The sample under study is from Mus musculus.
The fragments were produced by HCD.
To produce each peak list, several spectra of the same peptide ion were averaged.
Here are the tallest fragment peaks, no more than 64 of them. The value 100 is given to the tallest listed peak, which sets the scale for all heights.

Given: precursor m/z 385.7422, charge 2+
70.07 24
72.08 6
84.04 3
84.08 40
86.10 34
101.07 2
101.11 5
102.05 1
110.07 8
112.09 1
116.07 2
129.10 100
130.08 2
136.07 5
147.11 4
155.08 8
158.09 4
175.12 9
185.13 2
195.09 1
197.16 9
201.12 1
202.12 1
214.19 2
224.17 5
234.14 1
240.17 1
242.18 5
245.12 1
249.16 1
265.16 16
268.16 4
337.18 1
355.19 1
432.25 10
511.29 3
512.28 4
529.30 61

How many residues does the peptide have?
7 residues long.

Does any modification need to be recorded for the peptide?
The answer is no.

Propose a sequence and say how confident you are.
KIPGDLK
Confidence: 98%

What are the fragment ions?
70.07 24 imm. P
72.08 6 unknown
84.04 3 unknown
84.08 40 imm. K-17
86.10 34 imm. L/I
101.07 2 unknown
101.11 5 a1
102.05 1 unknown
110.07 8 unknown
112.09 1 unknown
116.07 2 unknown
129.10 100 y1-18
130.08 2 y1-17
136.07 5 unknown
147.11 4 y1
155.08 8 internal-PG
158.09 4 unknown
175.12 9 unknown
185.13 2 unknown
195.09 1 unknown
197.16 9 unknown
201.12 1 unknown
202.12 1 unknown
214.19 2 a2
224.17 5 b2-18
234.14 1 unknown
240.17 1 unknown
242.18 5 b2
245.12 1 unknown
249.16 1 unknown
265.16 16 y5(2+)
268.16 4 unknown
337.18 1 unknown
355.19 1 unknown
432.25 10 y4
511.29 3 b5
512.28 4 y5-17
529.30 61 y5

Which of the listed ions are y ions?
y1, y4 and y5.

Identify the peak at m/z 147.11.
m/z 147.11 is due to y1, that is, the last residue (K), charge 1+.

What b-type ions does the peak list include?
b2 and b5.